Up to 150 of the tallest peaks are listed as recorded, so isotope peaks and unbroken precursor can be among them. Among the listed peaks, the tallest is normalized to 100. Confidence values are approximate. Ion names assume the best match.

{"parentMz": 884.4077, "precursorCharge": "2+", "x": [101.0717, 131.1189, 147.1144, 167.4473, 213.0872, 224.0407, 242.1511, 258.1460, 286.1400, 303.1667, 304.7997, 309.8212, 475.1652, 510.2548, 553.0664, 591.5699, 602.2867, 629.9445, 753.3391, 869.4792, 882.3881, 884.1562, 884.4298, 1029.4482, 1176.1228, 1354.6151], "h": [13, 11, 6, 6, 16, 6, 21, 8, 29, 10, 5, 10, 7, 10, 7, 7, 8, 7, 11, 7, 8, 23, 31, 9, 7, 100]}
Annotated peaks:
147.1144 → y1 +K
510.2548 → y4 +YEA
753.3391 → y6 +NE
882.3881 → y7 +E
1029.4482 → y8 +F
1354.6151 → y11 +PDL
286.1400 → b3 +GDI
258.1460 → a3
213.0872 → int PD
242.1511 → int IQ
101.0717 → Imm-Q
Leading candidate: GDIQPDLFENEYEAK (almost certain)
Modifications: none
Chemical formula: C78H114N18O29
Theoretical neutral mass: 1766.7999 Da
Organism: Bacillus subtilis
Stretches of unproven order: G1-I3, P5-L7, N10-E11, Y12-A14

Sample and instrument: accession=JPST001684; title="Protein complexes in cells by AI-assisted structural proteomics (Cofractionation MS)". Material from Bacillus subtilis subsp. subtilis str. 168 was analysed. Conditions of this sample: strain: 168. For digestion, trypsin was used. The peptides were measured on Q Exactive.